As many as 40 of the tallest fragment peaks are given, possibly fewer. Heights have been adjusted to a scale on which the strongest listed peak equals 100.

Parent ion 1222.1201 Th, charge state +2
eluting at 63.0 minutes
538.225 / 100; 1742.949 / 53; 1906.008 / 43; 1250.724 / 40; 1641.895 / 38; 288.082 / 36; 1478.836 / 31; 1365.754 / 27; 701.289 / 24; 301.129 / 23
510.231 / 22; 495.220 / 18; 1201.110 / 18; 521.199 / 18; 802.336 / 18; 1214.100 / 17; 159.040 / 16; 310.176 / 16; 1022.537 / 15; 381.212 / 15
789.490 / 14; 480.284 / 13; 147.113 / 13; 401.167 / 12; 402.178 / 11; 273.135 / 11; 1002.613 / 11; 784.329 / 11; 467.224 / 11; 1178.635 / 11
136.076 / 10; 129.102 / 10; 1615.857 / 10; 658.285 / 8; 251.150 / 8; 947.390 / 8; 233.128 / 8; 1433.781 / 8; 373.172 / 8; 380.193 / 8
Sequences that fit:
* [+43.0058]-DELHYTYLDTFGRPVIVAYK: 99%
Modifications: carbamylation on the N-terminus
Calculated monoisotopic mass: 2442.2220 Da
Error: +1.5 ppm
Explained intensity: 82%
Neutral mass: 2442.226 Da
Assignments: 129.102 = y1-H2O | 136.076 = imm(Y) | 147.113 = y1 | 159.040 = b1 | 251.150 = internal-LH | 273.135 = internal-HY-CO | 288.082 = b2 | 301.129 = internal-HY | 310.176 = y2 | 373.172 = a3 | 380.193 = internal-ELH | 381.212 = y3 | 401.167 = b3 | 402.178 = internal-HYT | 480.284 = y4 | 510.231 = a4 | 538.225 = b4 | 701.289 = b5 | 784.329 = b6-H2O | 789.490 = y7 | 802.336 = b6 | 947.390 = b7-H2O | 1002.613 = y9 | 1250.724 = y11 | 1365.754 = y12 | 1478.836 = y13 | 1641.895 = y14 | 1742.949 = y15 | 1906.008 = y16

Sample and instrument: Sampled organism(s): Homo sapiens. Ion dissociation was performed by HCD.